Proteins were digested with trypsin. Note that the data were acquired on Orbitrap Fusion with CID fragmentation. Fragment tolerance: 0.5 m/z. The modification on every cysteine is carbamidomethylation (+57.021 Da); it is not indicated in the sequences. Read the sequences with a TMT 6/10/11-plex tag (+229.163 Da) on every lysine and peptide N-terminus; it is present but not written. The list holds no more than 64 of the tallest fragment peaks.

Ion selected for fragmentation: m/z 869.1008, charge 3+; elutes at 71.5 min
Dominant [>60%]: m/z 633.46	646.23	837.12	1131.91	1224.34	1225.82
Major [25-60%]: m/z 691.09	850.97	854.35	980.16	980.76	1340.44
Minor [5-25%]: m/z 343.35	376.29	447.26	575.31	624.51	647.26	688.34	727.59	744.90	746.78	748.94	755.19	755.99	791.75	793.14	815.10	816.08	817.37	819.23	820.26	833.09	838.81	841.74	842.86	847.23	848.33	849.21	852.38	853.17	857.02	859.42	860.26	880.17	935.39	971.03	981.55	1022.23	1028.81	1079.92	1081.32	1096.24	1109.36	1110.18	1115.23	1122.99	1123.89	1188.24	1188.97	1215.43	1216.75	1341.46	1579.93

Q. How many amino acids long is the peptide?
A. Residue count: 19.

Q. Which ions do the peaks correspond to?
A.
y9²⁺: 633.46
b9: 1225.82
y18²⁺: 1131.91
b4: 646.23
y15²⁺: 980.16
y10²⁺: 691.09
b10: 1340.44
y13-H2O²⁺: 854.35
b17²⁺: 1079.92
y11²⁺ or y18³⁺: 755.19
y1: 376.29
b11²⁺: 748.94
y17²⁺: 1081.32
y8: 1109.36
y2: 447.26
b4+i: 647.26
a6: 852.38
y18-H2O²⁺: 1122.99
y6: 935.39
b10+i: 1341.46
b1: 343.35
y3: 575.31
y9-H2O²⁺: 624.51
y8+i: 1110.18
y16-H2O²⁺: 1028.81
y4: 688.34
b6: 880.17

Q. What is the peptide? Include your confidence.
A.
- ITSDFSSEEDRSSSCLQAK - high